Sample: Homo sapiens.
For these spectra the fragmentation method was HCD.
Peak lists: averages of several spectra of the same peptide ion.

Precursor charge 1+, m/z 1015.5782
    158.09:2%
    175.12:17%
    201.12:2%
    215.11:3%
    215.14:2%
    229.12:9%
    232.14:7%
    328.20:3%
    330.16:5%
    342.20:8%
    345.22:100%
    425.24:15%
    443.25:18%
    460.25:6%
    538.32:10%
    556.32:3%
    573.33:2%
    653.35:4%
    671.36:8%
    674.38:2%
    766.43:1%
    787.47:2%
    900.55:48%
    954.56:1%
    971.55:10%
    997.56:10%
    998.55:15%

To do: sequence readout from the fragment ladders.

The precursor m/z of 1015.5782 at charge 1+ translates to a neutral mass of 1014.571 Da.

The y series goes from the C-terminus, and its starting value is water plus a proton (19.018):
y1 175.12: +156.10 = R
y2 232.14: +57.02 = G
y3 345.22: +113.08 = L/I
y4 460.25: +115.03 = D
y5 573.33: +113.08 = L/I
y6 674.38: +101.05 = T
y7 787.47: +113.09 = L/I
y8 900.55: +113.08 = L/I
Subtract the last y ion from the whole peptide (MH+): 115.03 = D

The b ions, taken from the N-terminus, build up from a proton (1.007):
b2 229.12: +228.11 = a gap, perhaps D + L/I, or E + V, or M + P
b3 342.20: +113.08 = L/I
b4 443.25: +101.05 = T
b6 671.36: +228.11 = a gap, perhaps D + L/I, or E + V, or M + P
Delta mass, final b ion to full peptide (MH+ minus water): 326.21 = a stretch of undetermined residues

Answer: the peptide is DILTIDIGR, with calculated mass 1014.571 Da. The masses do not tell L from I, so that choice is not read from the ladders.

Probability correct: 99%
Assignments: y1 175.12, y2 232.14, y3 345.22, y4 460.25, y5 573.33, y6 674.38, y7 787.47, y8 900.55, b2 229.12, b3 342.20, b4 443.25, b6 671.36, b4-H2O 425.24, b5-H2O 538.32, b6-H2O 653.35, b7-H2O 766.43, a2 201.12, precursor-H2O 997.56, precursor-NH3 998.55, internal LT 215.14, internal TID 330.16